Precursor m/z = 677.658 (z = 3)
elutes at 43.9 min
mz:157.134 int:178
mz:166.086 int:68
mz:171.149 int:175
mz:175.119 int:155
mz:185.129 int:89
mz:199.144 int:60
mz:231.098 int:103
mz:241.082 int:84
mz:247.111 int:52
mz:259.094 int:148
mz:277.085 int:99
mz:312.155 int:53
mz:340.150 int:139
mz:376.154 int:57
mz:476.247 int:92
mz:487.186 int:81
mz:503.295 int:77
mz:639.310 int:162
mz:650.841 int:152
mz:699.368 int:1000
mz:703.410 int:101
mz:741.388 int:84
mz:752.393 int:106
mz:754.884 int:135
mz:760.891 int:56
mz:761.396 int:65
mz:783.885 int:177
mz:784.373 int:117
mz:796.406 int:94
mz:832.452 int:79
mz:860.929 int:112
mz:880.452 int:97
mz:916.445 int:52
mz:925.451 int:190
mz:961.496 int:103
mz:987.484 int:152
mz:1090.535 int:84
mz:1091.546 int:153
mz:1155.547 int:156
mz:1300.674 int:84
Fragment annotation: y1 +R = 175.119, y4 +EAK = 503.295, y6 +SL = 703.410, y7 +E = 832.452, y8 +E = 961.496, y9 +E = 1090.535, y11 +PL = 1300.674, y11 2+ = 650.841, y12 2+ +P = 699.368, b2 +EE = 259.094, y13-H2O 2+ = 754.884, b2-H2O = 241.082, b3-H2O = 340.150, b4-H2O = 487.186, a2 = 231.098, VM(+15.99) internal = 247.111, M(+15.99)E internal = 277.085, EVM(+15.99) internal = 376.154
Peptide: EEVM(+15.99)EPPLEEESLEAKR
Confidence: 99%
Chemical formula: C85H139N21O34S
Theoretical neutral mass: 2029.9514 Da
Matched intensity: 52%
Bonds covered: 9 of 16
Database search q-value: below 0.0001
Protein match: Nestin (NES, P48681)
Protein's organism: Homo sapiens
Observed mass: 2029.952 Da
Probable co-eluting peptide: VVGAM(+15.99)QLYSVDR (2+), giving b2 = 199.144, y4 = 476.247, y5 = 639.310, y6 = 752.393, y7 = 880.452, y10 = 1155.547

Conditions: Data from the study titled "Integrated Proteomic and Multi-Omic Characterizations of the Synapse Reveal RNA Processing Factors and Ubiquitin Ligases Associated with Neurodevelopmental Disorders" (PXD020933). Species listed for the study: Homo sapiens and Mus musculus. The study maps the composition of the excitatory synapse by proteomics of postsynaptic density (PSD) preparations from human iPSC-derived induced neurons and third-trimester fetal human cortex. It also maps the interactors of the neurodevelopmental disorder proteins CUL3 and DDX3X by immunoprecipitation from adult mouse cortex, with IgG as control. The sample: strain: hiPSC-derived induced neurons; material: induced neurons; time: 3 weeks; extract: postsynaptic density fraction. Proteolysis: trypsin. Fragment spectra were generated by HCD and measured on Q Exactive.